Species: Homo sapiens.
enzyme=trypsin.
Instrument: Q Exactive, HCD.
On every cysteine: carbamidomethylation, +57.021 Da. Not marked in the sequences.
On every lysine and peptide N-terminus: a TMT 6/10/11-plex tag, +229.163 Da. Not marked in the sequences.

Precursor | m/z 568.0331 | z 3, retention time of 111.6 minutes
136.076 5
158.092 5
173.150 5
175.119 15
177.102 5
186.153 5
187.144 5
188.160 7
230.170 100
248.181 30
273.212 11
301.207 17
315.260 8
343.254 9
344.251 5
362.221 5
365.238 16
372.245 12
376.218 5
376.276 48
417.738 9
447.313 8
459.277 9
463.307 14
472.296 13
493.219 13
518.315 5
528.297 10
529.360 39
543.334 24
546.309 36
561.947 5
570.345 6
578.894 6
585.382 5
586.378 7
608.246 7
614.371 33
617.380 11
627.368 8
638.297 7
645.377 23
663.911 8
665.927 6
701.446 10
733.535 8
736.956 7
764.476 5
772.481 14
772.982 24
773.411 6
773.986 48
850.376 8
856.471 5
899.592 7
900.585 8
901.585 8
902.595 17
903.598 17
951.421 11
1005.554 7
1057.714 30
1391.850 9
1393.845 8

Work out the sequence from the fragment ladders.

Neutral mass 1701.077 Da (precursor m/z 568.0331, 3+).

Stepping through the y ions from the C-terminus, beginning from water plus a proton (19.018):
y1 376.276: +357.258 = K(+229.16)
y2 733.535: +357.259 = K(+229.16)
y 1057.714: +324.179 = a gap that this step does not resolve
End of the y ladder to MH+: 644.37 = a gap that this step does not resolve

b ions: N-terminus first, starting mass one proton (1.007):
b1 301.207: +300.200 = A with the terminal +229.16
b2 372.245: +71.038 = A
b3 459.277: +87.032 = S
b4 546.309: +87.032 = S
b5 645.377: +99.068 = V
b7 856.471: +211.094 = a gap that could be N + P
Remaining mass between the last b ion and MH+ - H2O: 827.60 = a gap that this step does not resolve

Across the two ladders, b 856.471 to the complement of y 733.535: 113.09 = L/I

Sequence with mass gaps: AASSV{211.094}LKK. Leu and Ile weigh the same, so both are written L.

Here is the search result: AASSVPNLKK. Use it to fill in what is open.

211.094 = PN (calculated 211.096)
Whole peptide: calculated 1701.076 Da, measured 1701.077.

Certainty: 99%
Identified fragments: cleaved tag at 230.170, a1 at 273.212, b1 at 301.207, a2 at 344.251, b2 at 372.245, y1 at 376.276, b3 at 459.277, a4 at 518.315, b4-H2O at 528.297, y5++ at 529.360, b4 at 546.309, y6++ at 578.894, a5 at 617.380, b5-H2O at 627.368, b5 at 645.377, b9++ at 663.911, y8++ at 665.927, y9++ at 701.446, y2 at 733.535, b7 at 856.471, y5 at 1057.714
Probably mixed in: LEAAHTLEDCASR, 3+, precursor 567.95. Ions: y1 at 175.119, b2 at 472.296, y4 at 493.219, b3 at 543.334, y5 at 608.246, b4 at 614.371, y7 at 850.376, y8 at 951.421